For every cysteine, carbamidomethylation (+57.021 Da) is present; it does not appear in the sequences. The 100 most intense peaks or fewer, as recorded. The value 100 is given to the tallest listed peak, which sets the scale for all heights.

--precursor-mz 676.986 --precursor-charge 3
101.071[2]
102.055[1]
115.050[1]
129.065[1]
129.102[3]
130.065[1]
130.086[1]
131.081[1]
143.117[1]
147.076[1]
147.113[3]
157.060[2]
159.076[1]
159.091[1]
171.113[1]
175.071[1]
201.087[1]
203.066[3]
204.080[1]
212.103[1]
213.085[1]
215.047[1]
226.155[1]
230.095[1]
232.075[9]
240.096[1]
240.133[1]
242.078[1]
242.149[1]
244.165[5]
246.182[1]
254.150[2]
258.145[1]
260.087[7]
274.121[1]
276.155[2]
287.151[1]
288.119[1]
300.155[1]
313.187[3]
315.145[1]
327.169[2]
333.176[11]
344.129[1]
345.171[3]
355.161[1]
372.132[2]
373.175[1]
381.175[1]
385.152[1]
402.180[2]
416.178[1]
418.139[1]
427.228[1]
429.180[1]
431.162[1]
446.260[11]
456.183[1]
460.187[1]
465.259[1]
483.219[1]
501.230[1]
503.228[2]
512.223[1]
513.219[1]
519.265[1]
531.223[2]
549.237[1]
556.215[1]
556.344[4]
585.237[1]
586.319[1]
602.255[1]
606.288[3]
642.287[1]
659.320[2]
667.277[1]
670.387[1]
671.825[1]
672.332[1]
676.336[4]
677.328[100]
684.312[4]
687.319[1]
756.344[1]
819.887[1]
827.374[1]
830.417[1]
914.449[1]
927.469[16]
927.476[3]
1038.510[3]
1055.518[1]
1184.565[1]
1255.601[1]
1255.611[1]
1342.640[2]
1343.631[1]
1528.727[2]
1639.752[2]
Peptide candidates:
* SDGLQWSAEQPCNPSKPK (almost certain, 99%)
Formula: C86H133N25O30S | Calculated mass: 2027.9371 Da | Backbone bonds with an ion: 13 of 17 | Neutral mass: 2027.936 Da
Fragment assignments:
ion	m/z
y8	927.469
b3	260.087
y2	244.165
y5	556.344
int PCNPSK	684.312
b2	203.066
int PSK	313.187
y1-H2O	129.102
y9-NH3	1038.510
y1	147.113
int QWS	402.180
y13	1528.727
y14-NH3	1639.752
int PCN	372.132
y12	1342.640
imm(Q)	101.071
y6	670.387
b4	373.175
a2	175.071
int SAE	288.119
y12^2	671.825
y7	830.417
imm(W)	159.091
y10	1184.565
y14-H2O^2	819.887
y9-H2O^2	519.265
b5	501.230
int NPSK	427.228
y2-H2O	226.155
int SAEQ	416.178
b5-H2O	483.219
y12 M+1	1343.631
int PCNPS	556.215
y12^2 M+1	672.332
b4-H2O	355.161
y11	1255.611
y1-NH3	130.086
b8-H2O	827.374
imm(E)	102.055
b3-H2O	242.078

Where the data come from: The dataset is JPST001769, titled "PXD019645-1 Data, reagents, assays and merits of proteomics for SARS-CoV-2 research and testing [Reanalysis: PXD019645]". Peptides were generated by digestion with trypsin. Instrument | Orbitrap Fusion Lumos.